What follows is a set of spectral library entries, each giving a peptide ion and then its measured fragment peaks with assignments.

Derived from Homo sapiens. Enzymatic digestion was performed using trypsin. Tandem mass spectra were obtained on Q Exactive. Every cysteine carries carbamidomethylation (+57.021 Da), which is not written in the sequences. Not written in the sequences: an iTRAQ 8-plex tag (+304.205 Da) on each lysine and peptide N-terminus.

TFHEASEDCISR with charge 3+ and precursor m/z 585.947
102.055/4.4 imm E
110.072/100.0 imm H
141.093/5.4
143.100/10.5
145.100/9.6
145.110/4.3
147.109/6.0
159.104/4.3
160.088/10.4
161.110/4.2
162.094/11.7
163.097/14.8
163.111/6.2
175.119/9.1 y1
201.182/19.7
203.184/7.8
205.190/4.2
219.193/11.4
221.194/4.2
305.209/10.1
323.221/3.8
331.698/6.2
345.696/15.3 b3^2
362.229/7.1
388.245/17.0
404.278/8.9
406.256/12.5 b1
410.217/8.9 b4^2
451.314/10.5
507.321/3.9
525.330/10.6 a2
535.248/11.9
535.316/4.9 b2-H2O
553.325/30.0 b2
650.292/5.6 y5
766.457/5.6
865.526/5.2
866.345/8.6
937.403/13.0 y8
1066.447/6.5 y9
Conf.: 99%

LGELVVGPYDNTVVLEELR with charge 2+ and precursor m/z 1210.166
110.072/15.3
136.076/17.6 imm Y
138.055/23.7
139.087/18.6
141.093/23.4
141.102/12.7
143.100/30.0
145.100/35.4
145.109/21.8
147.108/33.5
149.117/13.4
163.111/13.5
175.119/33.4 y1
201.183/60.8
203.184/25.6
219.193/31.3
288.203/24.3 y2
304.226/16.2
305.209/32.1
390.298/20.5 a1
404.279/27.1
418.294/87.3 b1
434.250/29.4
451.318/22.5
475.313/30.0 b2
562.308/20.5
576.364/19.8 a3
604.357/100.0 b3
659.367/13.8 y5
689.448/22.5 a4
717.442/90.6 b4
788.513/13.4 a5
816.509/59.0 b5
818.398/13.5
915.580/30.7 b6
1072.601/35.8 y9
1447.752/14.2 y12
1504.763/47.7 y13
1603.821/26.0 y14
1702.910/13.6 y15
Conf.: 99%

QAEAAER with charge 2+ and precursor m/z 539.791
102.055/11.2 imm E
112.088/14.7 imm R-NH3
141.093/18.0
143.100/26.7
145.100/33.0
145.110/11.9
147.109/17.7
158.092/23.0 y1-NH3
159.104/12.3
160.088/31.1
162.095/35.7
163.111/16.8
175.119/100.0 y1
201.087/16.1
201.183/75.7
203.184/27.4
205.190/14.5
219.193/31.0
221.194/13.1
269.124/13.8
274.187/24.5
305.208/13.0
433.269/40.1 b1
446.236/38.3 y4
451.316/17.3
504.305/12.4 b2
575.278/16.6 y5
633.344/20.5 b3
646.316/33.4 y6
704.386/18.2 b4
756.362/25.0
757.351/26.9
772.376/16.2
773.370/11.9
774.373/69.8
932.471/14.0
934.476/19.5
936.478/21.1
955.596/42.1
1042.598/17.4
Conf.: 98%

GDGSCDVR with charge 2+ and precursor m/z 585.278
112.087/3.0 imm R-NH3
139.087/4.1
141.093/7.9
141.102/3.1
143.100/11.9
145.100/12.4
145.110/7.7
147.109/9.3
158.092/8.3 y1-NH3
159.104/4.2
161.110/4.6
163.111/5.6
175.119/35.9 y1
201.183/45.8
203.183/17.6
205.190/9.3
219.193/17.4
221.194/6.1
223.201/3.3
257.161/8.5 y2-NH3
274.187/100.0 y2
305.210/6.8 intact tag
362.230/13.7 b1
420.236/3.2
434.252/7.7
451.315/6.2
477.258/25.0 b2
522.354/3.2
534.275/3.1 b3
536.332/5.5
621.305/3.6 b4
693.297/19.9 y6
720.380/4.0
738.386/3.4
864.468/4.1
865.341/14.3
866.316/3.7
866.488/12.8
867.471/9.2
896.368/14.4 b6
Conf.: 99%

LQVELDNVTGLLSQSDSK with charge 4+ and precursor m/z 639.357
101.071/15.3 imm Q
102.055/15.7 imm E
130.065/14.2
132.081/14.1
141.093/11.3
143.100/17.0
145.100/14.0
147.109/15.9
159.092/79.2
183.149/13.1
201.183/45.7
203.183/21.9
205.190/14.5
219.193/35.8
221.194/16.2
229.119/11.9
230.077/12.8
272.160/16.7 int. TGL
273.680/11.7
305.209/22.0 intact tag
418.293/42.7 b1
434.252/37.3
451.315/100.0 y1
538.347/41.1 y2
546.352/69.1 b2
581.319/21.9
582.355/54.4
608.345/13.9
645.420/34.1 b3
653.375/16.2 y3
710.362/90.0
740.406/27.1 y4
768.433/12.8
774.461/37.0 b4
882.479/11.4
892.505/11.4
920.498/40.4
955.493/14.4 y6
1116.616/16.2 b7
1147.628/17.1
Conf.: 99%